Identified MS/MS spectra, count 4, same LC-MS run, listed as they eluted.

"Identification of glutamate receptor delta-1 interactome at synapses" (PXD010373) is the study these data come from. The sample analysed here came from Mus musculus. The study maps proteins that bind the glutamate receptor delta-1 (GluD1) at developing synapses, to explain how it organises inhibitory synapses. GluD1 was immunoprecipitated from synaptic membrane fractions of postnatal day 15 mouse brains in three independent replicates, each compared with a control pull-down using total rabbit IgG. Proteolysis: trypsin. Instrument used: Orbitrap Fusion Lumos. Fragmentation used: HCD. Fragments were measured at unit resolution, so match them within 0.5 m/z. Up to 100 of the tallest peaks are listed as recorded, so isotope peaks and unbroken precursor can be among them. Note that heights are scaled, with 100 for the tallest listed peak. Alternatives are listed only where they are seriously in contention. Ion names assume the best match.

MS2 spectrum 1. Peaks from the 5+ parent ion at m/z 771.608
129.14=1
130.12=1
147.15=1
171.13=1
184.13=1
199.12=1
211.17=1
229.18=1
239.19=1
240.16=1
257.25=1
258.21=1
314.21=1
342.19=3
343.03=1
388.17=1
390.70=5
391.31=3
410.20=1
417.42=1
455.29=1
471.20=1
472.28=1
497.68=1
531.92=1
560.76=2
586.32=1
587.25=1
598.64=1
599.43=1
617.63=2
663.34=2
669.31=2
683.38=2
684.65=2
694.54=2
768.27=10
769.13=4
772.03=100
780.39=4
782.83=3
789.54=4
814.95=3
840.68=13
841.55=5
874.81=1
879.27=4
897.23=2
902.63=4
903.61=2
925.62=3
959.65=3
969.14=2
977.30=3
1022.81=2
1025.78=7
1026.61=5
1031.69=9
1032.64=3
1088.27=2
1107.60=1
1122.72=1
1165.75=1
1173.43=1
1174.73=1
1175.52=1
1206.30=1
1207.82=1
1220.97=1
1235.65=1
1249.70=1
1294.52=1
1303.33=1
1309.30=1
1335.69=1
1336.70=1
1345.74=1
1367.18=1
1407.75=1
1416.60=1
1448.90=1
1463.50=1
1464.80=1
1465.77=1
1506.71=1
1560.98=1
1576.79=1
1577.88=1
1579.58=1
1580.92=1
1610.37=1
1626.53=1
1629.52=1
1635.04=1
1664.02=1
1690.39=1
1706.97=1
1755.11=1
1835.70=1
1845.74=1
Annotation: 840.68 -> y16^2+ | 768.27 -> prec-H2O^5+ | 1031.69 -> b20^2+ | 390.70 -> y8^2+ | 789.54 -> b15^2+ | 902.63 -> b17^2+ | 780.39 -> y8 | 342.19 -> b3 | 959.65 -> b18^2+ | 683.38 -> y7 | 897.23 -> y17^2+ | 969.14 -> y19^2+ | 684.65 -> y20^3+ | 617.63 -> y18^3+ | 1088.27 -> b21^2+ | 471.20 -> b4 | 129.14 -> y1-H2O | 586.32 -> y6 | 314.21 -> a3 | 229.18 -> b2 | 1174.73 -> y23^2+ | 388.17 -> y4 | 472.28 -> b4 isotope | 147.15 -> y1 | 211.17 -> b2-H2O | 1303.33 -> b25^2+
Rank 1: (ac)-GEIEQKPTPASRLGAPENSGISTLERGQKPPPTPSGK (0.99)

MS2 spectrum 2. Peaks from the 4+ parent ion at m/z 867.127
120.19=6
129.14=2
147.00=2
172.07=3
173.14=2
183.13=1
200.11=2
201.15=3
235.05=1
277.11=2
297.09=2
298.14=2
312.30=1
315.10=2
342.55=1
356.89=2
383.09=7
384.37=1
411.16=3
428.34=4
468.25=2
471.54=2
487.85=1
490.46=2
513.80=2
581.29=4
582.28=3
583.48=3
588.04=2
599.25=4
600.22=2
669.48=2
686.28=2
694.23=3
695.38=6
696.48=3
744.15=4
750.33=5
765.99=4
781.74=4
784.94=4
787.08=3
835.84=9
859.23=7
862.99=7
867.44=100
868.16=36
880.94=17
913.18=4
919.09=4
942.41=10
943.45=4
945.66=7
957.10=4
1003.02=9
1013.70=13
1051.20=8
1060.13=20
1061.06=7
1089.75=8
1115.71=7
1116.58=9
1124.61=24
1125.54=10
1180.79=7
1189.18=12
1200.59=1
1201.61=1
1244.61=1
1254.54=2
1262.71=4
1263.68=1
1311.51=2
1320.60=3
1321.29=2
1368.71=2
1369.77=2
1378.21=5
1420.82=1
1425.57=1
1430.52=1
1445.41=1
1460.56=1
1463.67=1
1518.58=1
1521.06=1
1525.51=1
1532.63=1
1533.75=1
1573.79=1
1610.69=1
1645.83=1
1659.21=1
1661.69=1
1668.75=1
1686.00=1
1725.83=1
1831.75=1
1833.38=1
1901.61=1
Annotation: 1124.61 -> y19^2+ | 1060.13 -> y18^2+ | 880.94 -> y15^2+ | 1013.70 -> y26^3+ | 1189.18 -> y20^2+ | 942.41 -> b9 | 1089.75 -> y28^3+ or b10 | 945.66 -> y16^2+ | 862.99 -> prec-H2O^4+ | 1115.71 -> y19-H2O^2+ | 120.19 -> immonium F | 695.38 -> b7-NH3 | 750.33 -> y19^3+ | 919.09 -> y23^3+ | 599.25 -> b6 | 1262.71 -> y21^2+ | 765.99 -> y13^2+ | 943.45 -> b9 isotope | 581.29 -> b6-H2O | 428.34 -> b4 | 694.23 -> b7-H2O | 201.15 -> y2-NH3 | 696.48 -> b7-NH3 isotope | 411.16 -> b4-NH3 | 172.07 -> a2 | 200.11 -> b2 | 600.22 -> b6 isotope | 298.14 -> b3-NH3 | 315.10 -> b3 | 147.00 -> y1 | 129.14 -> y1-H2O | 356.89 -> b7^2+ | 468.25 -> b5-NH3 | 297.09 -> b3-H2O | 1368.71 -> y23-H2O^2+ | 183.13 -> b2-NH3 | 1201.61 -> b11-NH3 | 1200.59 -> b11-H2O | 1645.83 -> y14
Rank 1: QADIGNLDDFEEDNEDDDENRVNQEEKAAK (0.99)

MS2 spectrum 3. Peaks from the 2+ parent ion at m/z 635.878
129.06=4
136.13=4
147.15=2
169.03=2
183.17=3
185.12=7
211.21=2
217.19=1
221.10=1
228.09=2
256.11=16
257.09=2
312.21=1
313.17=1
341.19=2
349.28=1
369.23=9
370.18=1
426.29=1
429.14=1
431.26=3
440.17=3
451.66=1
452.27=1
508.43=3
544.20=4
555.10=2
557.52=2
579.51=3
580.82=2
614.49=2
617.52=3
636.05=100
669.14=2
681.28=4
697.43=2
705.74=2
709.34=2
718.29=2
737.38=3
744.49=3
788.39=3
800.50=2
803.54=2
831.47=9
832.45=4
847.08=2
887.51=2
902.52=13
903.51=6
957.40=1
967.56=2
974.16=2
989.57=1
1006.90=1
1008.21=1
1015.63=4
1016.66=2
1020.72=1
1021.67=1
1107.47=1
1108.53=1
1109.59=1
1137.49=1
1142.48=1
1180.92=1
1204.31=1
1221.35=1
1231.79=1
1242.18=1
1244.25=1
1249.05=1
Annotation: 256.11 -> b3 | 902.52 -> y8 | 369.23 -> b4 | 831.47 -> y7 | 185.12 -> b2 | 903.51 -> y8 isotope | 1015.63 -> y9 | 832.45 -> y7 isotope | 129.06 -> y1-H2O | 440.17 -> b5 | 508.43 -> y9^2+ | 744.49 -> y6 | 579.51 -> y11^2+ | 431.26 -> y3 | 147.15 -> y1 | 341.19 -> a4 | 709.34 -> b8-H2O | 228.09 -> a3 | 1016.66 -> y9 isotope | 452.27 -> y8^2+ | 1107.47 -> b11-NH3 | 370.18 -> b4 isotope
Rank 1: (ac)-AAAIASSLIRQK (0.99)

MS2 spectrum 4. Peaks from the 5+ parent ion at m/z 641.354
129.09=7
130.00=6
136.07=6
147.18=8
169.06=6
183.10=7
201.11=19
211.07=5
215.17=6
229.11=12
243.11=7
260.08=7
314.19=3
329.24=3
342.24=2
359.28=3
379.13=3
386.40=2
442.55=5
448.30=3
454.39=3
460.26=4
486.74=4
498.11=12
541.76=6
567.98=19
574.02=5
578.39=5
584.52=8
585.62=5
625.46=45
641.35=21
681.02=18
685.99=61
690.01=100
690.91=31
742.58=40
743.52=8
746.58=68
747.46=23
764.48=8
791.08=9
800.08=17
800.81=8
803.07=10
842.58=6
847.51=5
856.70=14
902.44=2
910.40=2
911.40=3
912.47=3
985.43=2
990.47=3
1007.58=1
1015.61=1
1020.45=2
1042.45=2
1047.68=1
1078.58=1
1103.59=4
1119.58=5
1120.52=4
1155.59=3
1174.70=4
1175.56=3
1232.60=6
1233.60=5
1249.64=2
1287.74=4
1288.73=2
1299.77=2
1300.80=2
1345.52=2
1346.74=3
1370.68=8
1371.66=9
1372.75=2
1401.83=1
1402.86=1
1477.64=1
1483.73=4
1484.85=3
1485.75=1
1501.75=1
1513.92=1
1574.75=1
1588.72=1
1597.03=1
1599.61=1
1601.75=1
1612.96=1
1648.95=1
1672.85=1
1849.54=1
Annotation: 690.01 -> y12^2+ | 746.58 -> y13^2+ | 625.46 -> y11^2+ | 201.11 -> a2 | 567.98 -> y10^2+ | 681.02 -> y12-H2O^2+ | 800.08 -> b15^2+ | 856.70 -> b16^2+ | 498.11 -> b9^2+ | 229.11 -> b2 | 803.07 -> y14^2+ | 791.08 -> b15-H2O^2+ | 147.18 -> y1 | 764.48 -> b14^2+ | 260.08 -> y2 | 129.09 -> y1-H2O | 243.11 -> y2-NH3 | 1232.60 -> y11-NH3 | 578.39 -> y16^3+ | 1233.60 -> y11-NH3 isotope | 211.07 -> b2-H2O | 847.51 -> b16-H2O^2+ | 460.26 -> y8^2+ | 454.39 -> b8^2+ | 359.28 -> y3
Rank 1: EVPVKEKPSFELSGALLEDTNTFRGVVIK (0.99)